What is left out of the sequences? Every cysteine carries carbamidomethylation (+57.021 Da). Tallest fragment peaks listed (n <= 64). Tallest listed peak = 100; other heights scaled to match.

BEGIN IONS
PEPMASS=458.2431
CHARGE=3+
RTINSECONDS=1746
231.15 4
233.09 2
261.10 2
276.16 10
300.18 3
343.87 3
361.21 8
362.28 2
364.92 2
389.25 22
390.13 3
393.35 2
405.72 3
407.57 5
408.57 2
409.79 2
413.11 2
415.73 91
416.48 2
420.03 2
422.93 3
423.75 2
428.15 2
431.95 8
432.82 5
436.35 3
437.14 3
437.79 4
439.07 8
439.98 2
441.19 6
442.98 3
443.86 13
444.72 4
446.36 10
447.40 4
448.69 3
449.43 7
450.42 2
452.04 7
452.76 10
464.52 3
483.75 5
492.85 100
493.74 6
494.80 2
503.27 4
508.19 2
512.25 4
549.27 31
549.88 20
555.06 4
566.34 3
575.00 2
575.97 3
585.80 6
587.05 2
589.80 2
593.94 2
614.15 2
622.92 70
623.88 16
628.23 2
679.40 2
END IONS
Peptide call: GAFIGLQSWHTR
ID confidence: very high, 99%
Modified residues: none
Molecular formula: C63H93N19O16
Explained intensity: 59%
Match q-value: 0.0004
Protein: Carbohydrate kinase (B2M23_20665, A0AAC9QXZ4)
Residues: 360-371
Residues whose order the peaks leave open: G1-A2, F3-I4, L6-R12
Peak annotations: 276.16 y2 or b3; 389.25 b4; 390.13 b4 13C; 415.73 y10+++; 446.36 b5; 447.40 b5 13C; 492.85 y8++; 549.27 b10++ or y9++; 622.92 y10++

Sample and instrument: Species of origin: Eubacterium limosum. The sample: strain: ATCC 8486; genome: CP019962.1; material: cells; treatment: gamma-butyrobetaine as growth substrate; dose: 50 mM; medium: defined anaerobic low salt medium. The digestion used trypsin. The instrument in this experiment was Orbitrap Fusion. MS2 resolution: low (0.5 m/z tolerance).